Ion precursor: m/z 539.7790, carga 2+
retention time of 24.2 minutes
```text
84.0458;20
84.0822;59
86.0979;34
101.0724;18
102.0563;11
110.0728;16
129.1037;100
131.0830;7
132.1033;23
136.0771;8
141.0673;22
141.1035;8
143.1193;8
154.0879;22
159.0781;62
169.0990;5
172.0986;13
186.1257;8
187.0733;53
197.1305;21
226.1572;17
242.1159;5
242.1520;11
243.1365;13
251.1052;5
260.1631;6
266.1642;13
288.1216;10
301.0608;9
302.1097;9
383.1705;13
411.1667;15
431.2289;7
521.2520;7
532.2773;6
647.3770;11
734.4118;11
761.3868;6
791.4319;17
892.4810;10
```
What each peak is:
132.1033	y1
260.1631	y2
647.3770	y6
734.4118	y7
791.4319	y8
892.4810	y9
187.0733	b2
288.1216	b3
242.1520	y2-H2O
243.1365	y2-NH3
159.0781	a2
84.0458	imm E-H2O
84.0822	imm K-NH3
86.0979	imm L/I
101.0724	imm Q
102.0563	imm E
Rank 1: GETGSGKTTQI (50%) or GETGSGKTTQL (50%)
Leucine and isoleucine cannot be told apart here.
Precursor neutral mass: 1077.543 Da

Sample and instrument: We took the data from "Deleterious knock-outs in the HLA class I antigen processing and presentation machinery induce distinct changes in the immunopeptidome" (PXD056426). The sample is from Homo sapiens. Conditions of this sample: strain: HAP1; material: cultured cells; extract: HLA class I immunopeptides (W6/32 immunoprecipitation). Proteolytic digestion was not part of the sample preparation. Spectra were acquired by HCD fragmentation; the instrument was Q Exactive HF.